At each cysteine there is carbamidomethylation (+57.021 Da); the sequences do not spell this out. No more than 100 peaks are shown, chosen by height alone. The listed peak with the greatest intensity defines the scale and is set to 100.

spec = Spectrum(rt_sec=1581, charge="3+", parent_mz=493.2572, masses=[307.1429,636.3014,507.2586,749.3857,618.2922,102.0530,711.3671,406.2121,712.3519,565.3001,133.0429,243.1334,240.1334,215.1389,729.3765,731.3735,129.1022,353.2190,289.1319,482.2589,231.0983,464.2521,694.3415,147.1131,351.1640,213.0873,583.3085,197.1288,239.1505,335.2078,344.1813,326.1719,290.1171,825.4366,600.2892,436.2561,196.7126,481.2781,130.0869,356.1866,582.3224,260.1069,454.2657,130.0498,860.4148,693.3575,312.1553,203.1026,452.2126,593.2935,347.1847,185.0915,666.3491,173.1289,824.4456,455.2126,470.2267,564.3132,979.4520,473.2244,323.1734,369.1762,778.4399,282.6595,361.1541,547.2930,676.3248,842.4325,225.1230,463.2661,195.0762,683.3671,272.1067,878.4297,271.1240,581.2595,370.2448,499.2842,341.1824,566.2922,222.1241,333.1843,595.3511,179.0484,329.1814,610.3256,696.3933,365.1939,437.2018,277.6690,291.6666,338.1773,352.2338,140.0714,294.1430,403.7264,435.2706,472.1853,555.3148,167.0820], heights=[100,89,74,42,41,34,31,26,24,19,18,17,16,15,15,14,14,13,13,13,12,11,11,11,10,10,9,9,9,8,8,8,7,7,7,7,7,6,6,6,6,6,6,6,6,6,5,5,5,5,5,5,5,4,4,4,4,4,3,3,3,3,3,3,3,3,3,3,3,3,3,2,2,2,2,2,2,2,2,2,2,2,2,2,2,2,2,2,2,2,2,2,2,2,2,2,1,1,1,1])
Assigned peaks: 147.1131 (y(1) +K), 307.1429 (y(2) +C), 406.2121 (y(3) +V), 507.2586 (y(4) +T), 636.3014 (y(5) +E), 749.3857 (y(6) +L), 878.4297 (y(7) +E), 370.2448 (b(3) +QKI), 499.2842 (b(4) +E), 729.3765 (b(6) +TE), 365.1939 (b(6)++), 129.1022 (y(1)-H2O), 130.0869 (y(1)-NH3), 289.1319 (y(2)-H2O), 290.1171 (y(2)-NH3), 618.2922 (y(5)-H2O), 731.3735 (y(6)-H2O), 860.4148 (y(7)-H2O), 666.3491 (y(11)-H2O++), 239.1505 (b(2)-H2O), 240.1334 (b(2)-NH3), 352.2338 (b(3)-H2O), 353.2190 (b(3)-NH3), 481.2781 (b(4)-H2O), 482.2589 (b(4)-NH3), 582.3224 (b(5)-H2O), 583.3085 (b(5)-NH3), 291.6666 (b(5)-H2O++), 711.3671 (b(6)-H2O), 712.3519 (b(6)-NH3), 356.1866 (b(6)-H2O++), 824.4456 (b(7)-H2O), 825.4366 (b(7)-NH3), 203.1026 (internal ET-CO), 213.0873 (internal ET-H2O), 215.1389 (internal IE-CO), 225.1230 (internal IE-H2O), 231.0983 (internal ET), 243.1334 (internal IE), 260.1069 (internal VC), 326.1719 (internal IET-H2O), 344.1813 (internal IET), 361.1541 (internal TVC), 473.2244 (internal IETE), 133.0429 (Imm-C(cam))
Peptide candidates:
- QKIETELETVCK, firm
Molecular formula: C62H108N16O23S | Explained intensity: 74% | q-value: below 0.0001 | Protein: 14-3-3 domain-containing protein (SMACR_04577, A0A8S9A2I6) | Protein positions: 67-78 | Organism: Sordaria macrospora | Observed mass: 1476.750 Da

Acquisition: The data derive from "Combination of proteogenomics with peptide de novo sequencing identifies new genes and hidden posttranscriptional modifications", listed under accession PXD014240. The sample was obtained from Sordaria macrospora. Digestion protease: trypsin.